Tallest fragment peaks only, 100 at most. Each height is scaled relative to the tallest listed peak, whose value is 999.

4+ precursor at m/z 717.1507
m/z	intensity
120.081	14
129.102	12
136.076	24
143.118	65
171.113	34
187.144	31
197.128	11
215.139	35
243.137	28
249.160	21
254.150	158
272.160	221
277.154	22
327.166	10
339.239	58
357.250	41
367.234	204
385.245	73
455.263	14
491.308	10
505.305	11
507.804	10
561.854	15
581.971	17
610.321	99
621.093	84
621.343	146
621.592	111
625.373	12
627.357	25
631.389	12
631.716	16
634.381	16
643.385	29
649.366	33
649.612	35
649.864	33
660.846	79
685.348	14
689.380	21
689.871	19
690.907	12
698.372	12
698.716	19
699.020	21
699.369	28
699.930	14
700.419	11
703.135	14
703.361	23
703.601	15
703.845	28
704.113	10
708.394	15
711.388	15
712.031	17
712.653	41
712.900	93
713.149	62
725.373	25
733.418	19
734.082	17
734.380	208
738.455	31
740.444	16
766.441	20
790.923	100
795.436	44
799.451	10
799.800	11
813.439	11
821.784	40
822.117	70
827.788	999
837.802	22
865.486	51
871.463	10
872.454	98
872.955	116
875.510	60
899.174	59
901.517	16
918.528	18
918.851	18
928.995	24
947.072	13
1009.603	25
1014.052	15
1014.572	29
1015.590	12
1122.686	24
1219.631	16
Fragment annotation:
| m/z | ion |
|---|---|
| 627.36 | y5 |
| 740.44 | y6 |
| 1219.63 | y10 |
| 610.32 | y10²⁺ |
| 660.85 | y11²⁺ |
| 734.38 | y12²⁺ |
| 790.92 | y13²⁺ |
| 872.45 | y14²⁺ |
| 581.97 | y14³⁺ |
| 929.00 | y15²⁺ |
| 1014.05 | y17²⁺ |
| 795.44 | y21³⁺ |
| 827.79 | y22³⁺ |
| 649.37 | y23⁴⁺ |
| 171.11 | b2 |
| 272.16 | b3 |
| 385.25 | b4 |
| 1009.60 | b11 |
| 505.31 | b11²⁺ |
| 1122.69 | b12 |
| 561.85 | b12²⁺ |
| 643.39 | b13²⁺ |
| 699.93 | b14²⁺ |
| 865.49 | b24³⁺ |
| 725.37 | y12-H2O²⁺ |
| 254.15 | b3-H2O |
| 367.23 | b4-H2O |
| 634.38 | b13-H2O²⁺ |
| 143.12 | a2 |
| 357.25 | a4 |
| 712.65 | p-H2O⁴⁺ |
| 712.90 | p-NH3⁴⁺ |
| 187.14 | internal LT-CO |
| 197.13 | internal LT-H2O |
| 215.14 | internal LT |
| 249.16 | internal IY-CO |
| 277.15 | internal IY |
| 327.17 | internal PGAT |
| 455.26 | internal PGATK |
| 120.08 | imm. F |
| 136.08 | imm. Y |
| 649.61 | y23⁴⁺+i |
| 649.86 | y23⁴⁺+2i |
| 713.15 | p-NH3⁴⁺+i |
| 872.96 | y14²⁺+i |
Proposed peptide: GLTLPGATKGLIYLFTPNMHILQNPR
Reliability: 99%
PTMs: none; Share of listed intensity explained: 72%; Observed mass: 2864.574 Da

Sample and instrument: Sample conditions: run type: standard. Spectra were acquired by HCD fragmentation. Source: synthetic peptides.